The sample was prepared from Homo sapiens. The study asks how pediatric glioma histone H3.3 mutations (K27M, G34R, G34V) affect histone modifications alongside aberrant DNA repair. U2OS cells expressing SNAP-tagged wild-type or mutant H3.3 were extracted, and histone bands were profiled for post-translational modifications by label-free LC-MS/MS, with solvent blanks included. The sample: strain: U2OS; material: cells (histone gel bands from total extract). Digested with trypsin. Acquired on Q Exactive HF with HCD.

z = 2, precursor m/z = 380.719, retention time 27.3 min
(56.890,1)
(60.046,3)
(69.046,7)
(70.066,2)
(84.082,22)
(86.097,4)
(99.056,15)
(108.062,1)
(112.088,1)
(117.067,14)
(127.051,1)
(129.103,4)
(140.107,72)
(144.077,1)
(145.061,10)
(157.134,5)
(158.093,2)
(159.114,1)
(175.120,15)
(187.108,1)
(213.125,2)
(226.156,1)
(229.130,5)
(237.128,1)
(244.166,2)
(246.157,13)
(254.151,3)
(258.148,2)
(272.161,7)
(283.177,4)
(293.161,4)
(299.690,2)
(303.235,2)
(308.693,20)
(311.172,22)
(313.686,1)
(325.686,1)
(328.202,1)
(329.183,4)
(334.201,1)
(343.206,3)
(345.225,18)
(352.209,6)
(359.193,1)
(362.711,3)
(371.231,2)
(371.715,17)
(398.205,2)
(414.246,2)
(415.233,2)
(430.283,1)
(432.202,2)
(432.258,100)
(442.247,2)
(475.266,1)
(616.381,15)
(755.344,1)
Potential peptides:
1) GSK[Propionyl]SVAR	90%
Molecular formula: C31H57N11O11
Bonds covered: 6 of 6
From protein: Small ribosomal subunit protein eS19 (RPS19, P39019)
Location: 95-101
Residues the ladder does not order: none
Peaks accounted for: 432.258 y4, 311.172 b3-H2O, 308.693 y5^2, 345.225 y3, 371.715 precursor-H2O^2, 175.120 y1, 616.381 y5, 117.067 a2, 246.157 y2, 145.061 b2, 272.161 int(SK[Propionyl]), 352.209 y6^2, 229.130 y2-NH3, 329.183 b3, 343.206 y6-H2O^2, 60.046 S immonium, 254.151 int(SK[Propionyl]-H2O), 414.246 y4-H2O, 398.205 b4-H2O, 244.166 int(SK[Propionyl]-CO), 158.093 y1-NH3, 415.233 y4-NH3, 258.148 b5^2, 299.690 y5-H2O^2, 371.231 int(K[Propionyl]SV), 187.108 int(SV), 127.051 b2-H2O, 112.088 R-NH3 immonium, 359.193 int(SK[Propionyl]S), 328.202 y3-NH3, 159.114 int(SV-CO)